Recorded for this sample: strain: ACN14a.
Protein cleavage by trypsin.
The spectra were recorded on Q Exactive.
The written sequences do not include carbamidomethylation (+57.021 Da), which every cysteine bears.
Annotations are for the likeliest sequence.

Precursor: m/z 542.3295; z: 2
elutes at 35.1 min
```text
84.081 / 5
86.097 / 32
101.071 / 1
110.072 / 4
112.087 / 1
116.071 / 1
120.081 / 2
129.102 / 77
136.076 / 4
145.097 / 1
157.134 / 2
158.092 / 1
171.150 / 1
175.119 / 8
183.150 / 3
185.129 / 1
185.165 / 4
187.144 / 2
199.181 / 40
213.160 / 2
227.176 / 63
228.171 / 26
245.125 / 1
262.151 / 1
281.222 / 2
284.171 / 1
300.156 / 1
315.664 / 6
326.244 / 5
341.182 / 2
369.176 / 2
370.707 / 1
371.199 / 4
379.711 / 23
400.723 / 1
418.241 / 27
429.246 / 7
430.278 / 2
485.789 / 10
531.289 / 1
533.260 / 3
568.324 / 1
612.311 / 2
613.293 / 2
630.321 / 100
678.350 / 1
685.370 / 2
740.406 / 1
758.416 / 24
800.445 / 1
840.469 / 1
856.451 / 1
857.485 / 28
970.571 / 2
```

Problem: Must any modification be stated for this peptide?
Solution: Modifications to report: none.

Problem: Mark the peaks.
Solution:
175.12 y1 +R
262.15 y2 +S
418.24 y4 +GV
630.32 y6 +PD
315.66 y6(2+)
758.42 y7 +K
379.71 y7(2+)
857.49 y8 +V
429.25 y8(2+)
970.57 y9 +L
485.79 y9(2+)
227.18 b2 +IL
326.24 b3 +V
158.09 y1-NH3
245.13 y2-NH3
612.31 y6-H2O
613.29 y6-NH3
740.41 y7-H2O
370.71 y7-H2O(2+)
371.20 y7-NH3(2+)
199.18 a2
185.17 LV-CO internal
213.16 LV internal
228.17 VK internal
341.18 KPD internal
369.18 PDGV internal
84.08 imm(K-NH3)
86.10 imm(L/I)
112.09 imm(R-NH3)

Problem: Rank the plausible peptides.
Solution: ILVKPDGVSR
Probability correct: 0.99
Other candidates: -

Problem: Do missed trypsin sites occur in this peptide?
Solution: None.